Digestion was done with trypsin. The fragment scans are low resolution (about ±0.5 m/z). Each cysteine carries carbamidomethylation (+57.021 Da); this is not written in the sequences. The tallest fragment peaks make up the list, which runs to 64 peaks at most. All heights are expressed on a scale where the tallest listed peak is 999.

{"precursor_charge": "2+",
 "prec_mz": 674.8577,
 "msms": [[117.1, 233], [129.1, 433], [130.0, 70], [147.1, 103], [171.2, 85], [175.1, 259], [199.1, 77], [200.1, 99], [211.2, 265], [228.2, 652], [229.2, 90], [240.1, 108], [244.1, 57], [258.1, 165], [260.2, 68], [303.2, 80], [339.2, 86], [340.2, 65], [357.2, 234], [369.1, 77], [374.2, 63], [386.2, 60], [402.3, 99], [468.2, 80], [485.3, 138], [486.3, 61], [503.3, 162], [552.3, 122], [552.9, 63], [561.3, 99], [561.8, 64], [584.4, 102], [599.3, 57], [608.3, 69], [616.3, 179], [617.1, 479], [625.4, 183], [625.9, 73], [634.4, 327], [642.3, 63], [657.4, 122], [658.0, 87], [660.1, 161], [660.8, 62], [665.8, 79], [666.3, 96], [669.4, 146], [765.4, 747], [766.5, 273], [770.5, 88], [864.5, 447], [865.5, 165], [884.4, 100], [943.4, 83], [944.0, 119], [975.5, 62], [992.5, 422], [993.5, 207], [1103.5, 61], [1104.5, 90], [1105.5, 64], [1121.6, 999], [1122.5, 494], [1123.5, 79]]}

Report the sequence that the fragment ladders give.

Taking the precursor at m/z 674.8577 with its charge of 2+, we get a neutral mass of 1347.701 Da.

For the y series, read from the C-terminus and start from water plus a proton (19.018):
y1 175.1: +156.1 = R
y2 303.2: +128.1 = K/Q
y3 402.3: +99.1 = V
y4 503.3: +101.0 = T
y5 634.4: +131.1 = M
y6 765.4: +131.0 = M
y7 864.5: +99.1 = V
y8 992.5: +128.0 = K/Q
y9 1121.6: +129.1 = E
From the final y ion to the full peptide (MH+): 227.1 = a gap, perhaps A + R, or K/Q + V, or L/I + N

The b-ion series, read from the N-terminus, with a start of 1.007 (one proton):
b2 228.2: +227.2 = a gap, perhaps A + R, or K/Q + V, or L/I + N
b3 357.2: +129.0 = E
b5 584.4: +227.2 = a gap, perhaps A + R, or K/Q + V, or L/I + N

Together the steps give (227.2 Da)E(K/Q)VMMTV(K/Q)R, with each open stretch written as its mass.

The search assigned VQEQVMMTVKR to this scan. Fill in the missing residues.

227.2 = VQ (calculated 227.127)
The whole peptide comes to 1347.700 Da, against 1347.701 measured.

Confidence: 0.99
Peak annotations: 175.1 is y(1); 303.2 is y(2); 402.3 is y(3); 503.3 is y(4); 634.4 is y(5); 765.4 is y(6); 864.5 is y(7); 992.5 is y(8); 1121.6 is y(9); 561.3 is y(9)++; 625.4 is y(10)++; 228.2 is b(2); 357.2 is b(3); 584.4 is b(5); 374.2 is y(6)-H2O++; 975.5 is y(8)-NH3; 1103.5 is y(9)-H2O; 211.2 is b(2)-NH3; 339.2 is b(3)-H2O; 468.2 is b(4)-NH3; 200.1 is a(2); 485.3 is b(4) or y(4)-H2O; 616.3 is y(5)-H2O or y(10)-H2O++; 665.8 is p-H2O++; 766.5 is y(6) iso1; 865.5 is y(7) iso1; 993.5 is y(8) iso1; 1122.5 is y(9) iso1